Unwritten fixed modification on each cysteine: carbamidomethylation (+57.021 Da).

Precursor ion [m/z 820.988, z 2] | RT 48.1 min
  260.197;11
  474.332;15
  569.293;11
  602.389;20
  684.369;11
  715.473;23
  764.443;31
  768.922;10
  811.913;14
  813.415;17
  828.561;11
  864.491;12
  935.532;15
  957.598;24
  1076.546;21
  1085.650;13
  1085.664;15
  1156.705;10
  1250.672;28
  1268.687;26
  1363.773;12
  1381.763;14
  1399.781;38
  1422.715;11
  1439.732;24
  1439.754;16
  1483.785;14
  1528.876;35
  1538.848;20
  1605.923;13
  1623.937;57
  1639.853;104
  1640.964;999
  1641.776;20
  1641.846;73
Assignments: 260.197 is y_2; 474.332 is y_4; 602.389 is y_5; 684.369 is b_6; 715.473 is y_6; 764.443 is y_13++; 813.415 is b_7; 828.561 is y_7; 957.598 is y_8; 1085.650 is y_9; 1156.705 is y_10; 1250.672 is b_11-H2O; 1268.687 is b_11; 1363.773 is b_12-H2O; 1381.763 is b_12; 1399.781 is y_12; 1640.964 is prec
Proposed peptides:
1. IKENAQELIQTLIK (99%)
Modifications: none; Calculated monoisotopic mass: 1639.9509 Da; Explained intensity: 73%; Protein: Large ribosomal subunit protein uL1 (rplA, A0A3M7L7P5); Location: 185-198; Species: Chryseobacterium nematophagum; Order taken from the database: E3-N4, I13-K14

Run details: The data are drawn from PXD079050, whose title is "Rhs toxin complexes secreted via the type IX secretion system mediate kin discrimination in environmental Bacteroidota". The analysed material came from Chryseobacterium nematophagum. Experimental condition: material: culture supernatant (secreted proteins); time: overnight culture; extract: TCA precipitation. The proteins had been digested by trypsin. For these measurements the instrument was timsTOF HT.